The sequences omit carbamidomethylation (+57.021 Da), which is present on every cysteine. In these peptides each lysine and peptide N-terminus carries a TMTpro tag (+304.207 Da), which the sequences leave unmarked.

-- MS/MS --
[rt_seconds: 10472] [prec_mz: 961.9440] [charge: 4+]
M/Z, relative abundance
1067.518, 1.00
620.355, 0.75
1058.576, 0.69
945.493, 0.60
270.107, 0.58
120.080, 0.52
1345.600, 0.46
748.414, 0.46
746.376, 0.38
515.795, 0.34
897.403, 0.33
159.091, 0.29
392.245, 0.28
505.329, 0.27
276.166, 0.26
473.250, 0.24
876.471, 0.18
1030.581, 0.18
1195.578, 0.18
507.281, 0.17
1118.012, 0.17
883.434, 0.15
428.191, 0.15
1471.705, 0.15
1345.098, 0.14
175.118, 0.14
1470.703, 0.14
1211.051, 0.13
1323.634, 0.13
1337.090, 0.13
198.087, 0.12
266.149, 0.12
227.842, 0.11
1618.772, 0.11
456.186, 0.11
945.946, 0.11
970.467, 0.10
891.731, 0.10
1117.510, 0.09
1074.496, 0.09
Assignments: y1+ +R 175.118; y2+ +T 276.166; y7+ 746.376; y8+ +H 883.434; y9+ +S 970.467; y10+ +P 1067.518; y11+ +Q 1195.578; y12+ +Q 1323.634; y13+ +F 1470.703; y20++ 1117.510; y24++ 1345.098; b1+ +S 392.245; b2+ +I 505.329; b3+ +D 620.355; b4+ +Q 748.414; b5+ +Q 876.471; b6-H3PO4+ 945.493; b7-H3PO4+ 1058.576; PGD internal 270.107; PGDW internal 456.186; imm. F 120.080; imm. W 159.091; y20++ iso1 1118.012; y13+ iso1 1471.705
Assignment: SIDQQS[Phospho]LPGDWSEQNSAFFQQPSHGGNLETR, 0.99
Elemental formula: C156[13C]7H244N45[15N]2O59P; Theoretical neutral mass: 3843.7451 Da; Explained intensity: 73%; Bond coverage: 16 of 30; Observed mass: 3843.747 Da; Residues whose order the peaks leave open: S6-L7, P8-W11, S12-F18, G25-E29

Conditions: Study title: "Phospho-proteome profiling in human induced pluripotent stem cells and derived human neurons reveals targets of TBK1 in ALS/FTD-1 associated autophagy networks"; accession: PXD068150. Species: Homo sapiens. Proteins were proteolysed with trypsin. The data were collected using HCD fragmentation.